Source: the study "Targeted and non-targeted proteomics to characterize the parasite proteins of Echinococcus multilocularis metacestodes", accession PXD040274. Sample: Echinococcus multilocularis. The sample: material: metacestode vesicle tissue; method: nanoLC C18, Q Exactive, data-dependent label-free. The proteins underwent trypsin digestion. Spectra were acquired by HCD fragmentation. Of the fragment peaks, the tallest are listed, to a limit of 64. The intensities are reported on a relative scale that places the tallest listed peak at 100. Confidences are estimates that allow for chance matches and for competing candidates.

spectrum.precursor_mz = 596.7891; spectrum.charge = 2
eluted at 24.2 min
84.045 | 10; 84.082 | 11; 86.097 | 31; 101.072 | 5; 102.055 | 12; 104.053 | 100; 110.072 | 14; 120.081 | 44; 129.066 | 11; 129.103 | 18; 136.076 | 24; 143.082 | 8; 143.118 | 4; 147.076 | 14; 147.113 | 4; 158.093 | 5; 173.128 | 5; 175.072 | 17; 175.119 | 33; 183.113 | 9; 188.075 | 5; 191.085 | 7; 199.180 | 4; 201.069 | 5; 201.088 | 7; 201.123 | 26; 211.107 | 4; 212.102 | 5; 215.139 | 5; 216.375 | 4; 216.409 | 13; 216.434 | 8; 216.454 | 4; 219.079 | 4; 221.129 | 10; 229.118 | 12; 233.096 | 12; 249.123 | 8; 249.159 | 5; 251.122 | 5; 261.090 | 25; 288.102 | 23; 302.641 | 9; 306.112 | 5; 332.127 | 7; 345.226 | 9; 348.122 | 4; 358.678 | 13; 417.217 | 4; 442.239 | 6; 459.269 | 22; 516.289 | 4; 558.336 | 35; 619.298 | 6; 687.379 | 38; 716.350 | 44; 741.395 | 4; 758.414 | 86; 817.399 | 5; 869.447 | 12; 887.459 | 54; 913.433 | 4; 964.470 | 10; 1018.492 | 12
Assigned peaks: 84.045 -> Imm-E-H2O, 86.097 -> Imm-L/I, 102.055 -> Imm-E, 104.053 -> Imm-M, 147.076 -> a(2), 158.093 -> y(1)-NH3, 175.072 -> b(2), 175.119 -> y(1), 191.085 -> int. SM-CO, 201.069 -> int. SM-H2O, 201.088 -> int. EA, 201.123 -> int. EV-CO, 211.107 -> int. EV-H2O, 219.079 -> int. SM, 229.118 -> int. EV, 233.096 -> int. ME-CO, 261.090 -> int. ME, 288.102 -> b(3)-H2O, 306.112 -> b(3), 332.127 -> int. MEA, 345.226 -> y(3), 348.122 -> int. SME, 442.239 -> y(4)-NH3, 459.269 -> y(4), 558.336 -> y(5), 687.379 -> y(6), 741.395 -> y(7)-NH3, 758.414 -> y(7), 869.447 -> y(8)-H2O, 887.459 -> y(8), 1018.492 -> y(9)
First choice: SSMEAEVNGLR (90%)
Theoretical neutral mass: 1191.5554 Da; Precursor mass error: +6.9 ppm; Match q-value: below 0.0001; Protein match: Microtubule associated protein (EmuJ_000420000, A0A068XX55); Taxon: Echinococcus multilocularis; Order not fixed by the main ion series: G9-L10